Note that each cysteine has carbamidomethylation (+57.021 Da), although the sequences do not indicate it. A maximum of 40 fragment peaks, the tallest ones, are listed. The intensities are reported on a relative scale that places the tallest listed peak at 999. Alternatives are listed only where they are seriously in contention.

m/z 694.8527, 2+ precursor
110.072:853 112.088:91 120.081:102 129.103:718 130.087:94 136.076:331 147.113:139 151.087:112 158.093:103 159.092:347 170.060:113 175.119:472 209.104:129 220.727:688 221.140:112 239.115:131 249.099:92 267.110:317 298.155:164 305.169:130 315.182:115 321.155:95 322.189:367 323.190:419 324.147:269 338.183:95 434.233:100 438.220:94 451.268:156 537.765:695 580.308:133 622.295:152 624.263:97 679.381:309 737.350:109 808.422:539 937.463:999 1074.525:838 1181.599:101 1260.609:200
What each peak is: 175.119: y1 +R, 338.183: y2 +Y, 451.268: y3 +I, 580.308: y4 +E, 679.381: y5 +V, 808.422: y6 +E, 937.463: y7 +E, 1074.525: y8 +H, 537.765: y8++, 1260.609: y9 +W, 315.182: b2 +KW, 158.093: y1-NH3, 321.155: y2-NH3, 622.295: y9-NH3++, 298.155: b2-NH3, 434.233: b3-H2O, 239.115: HE-CO internal, 249.099: HE-H2O internal, 267.110: HE internal, 324.147: WH internal, 110.072: immonium H, 112.088: immonium R-NH3, 136.076: immonium Y, 159.092: immonium W
Rank 1: KWHEEVEIYR
Est. probability: 0.99
Chemical formula: C64H93N17O18; Matched intensity: 68%; Bonds covered: 9 of 9; Residues the ladder does not order: none

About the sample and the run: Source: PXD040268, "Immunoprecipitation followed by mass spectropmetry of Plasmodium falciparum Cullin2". The biological source of the sample is Plasmodium falciparum 3D7. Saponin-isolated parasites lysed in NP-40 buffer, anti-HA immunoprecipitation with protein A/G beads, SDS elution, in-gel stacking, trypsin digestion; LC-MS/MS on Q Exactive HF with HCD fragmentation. The sample: material: asexual blood-stage parasites (saponin-isolated); genotype: PfCullin-2-cDDHA knock-in (HA-tagged); treatment: bait PfCullin-2-HA; extract: anti-HA immunoprecipitate. Cleavage enzyme: trypsin. The mass spectrometer used was Q Exactive HF, with HCD as the fragmentation method.